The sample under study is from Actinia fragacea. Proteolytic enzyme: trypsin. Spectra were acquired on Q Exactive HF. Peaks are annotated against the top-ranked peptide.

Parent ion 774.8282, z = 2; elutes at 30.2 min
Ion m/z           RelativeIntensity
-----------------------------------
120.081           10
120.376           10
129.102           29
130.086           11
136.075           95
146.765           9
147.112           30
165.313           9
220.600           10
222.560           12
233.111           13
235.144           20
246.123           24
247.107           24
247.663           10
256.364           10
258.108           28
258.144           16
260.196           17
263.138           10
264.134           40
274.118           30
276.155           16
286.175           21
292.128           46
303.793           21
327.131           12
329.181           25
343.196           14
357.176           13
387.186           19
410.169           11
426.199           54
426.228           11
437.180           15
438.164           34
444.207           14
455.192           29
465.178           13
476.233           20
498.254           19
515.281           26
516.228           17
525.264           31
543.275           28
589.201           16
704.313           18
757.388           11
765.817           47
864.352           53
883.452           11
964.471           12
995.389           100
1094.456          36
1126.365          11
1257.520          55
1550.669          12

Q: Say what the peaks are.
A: 147.11 y1 | 276.16 y2 | 476.23 y4 | 704.31 y6 | 864.35 y7 | 995.39 y8 | 1094.46 y9 | 1257.52 y10 | 292.13 b2 | 455.19 b3 | 129.10 y1-H2O | 130.09 y1-NH3 | 258.14 y2-H2O | 387.19 y3-H2O | 274.12 b2-H2O | 437.18 b3-H2O | 438.16 b3-NH3 | 264.13 a2 | 765.82 prec-H2O 2+ | 235.14 internal YV-CO | 263.14 internal YV | 327.13 internal YY | 426.20 internal YYV | 136.08 Imm-Y

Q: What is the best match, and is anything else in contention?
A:
* QYYVMC[Carbamidomethyl]NNAEEK: 99%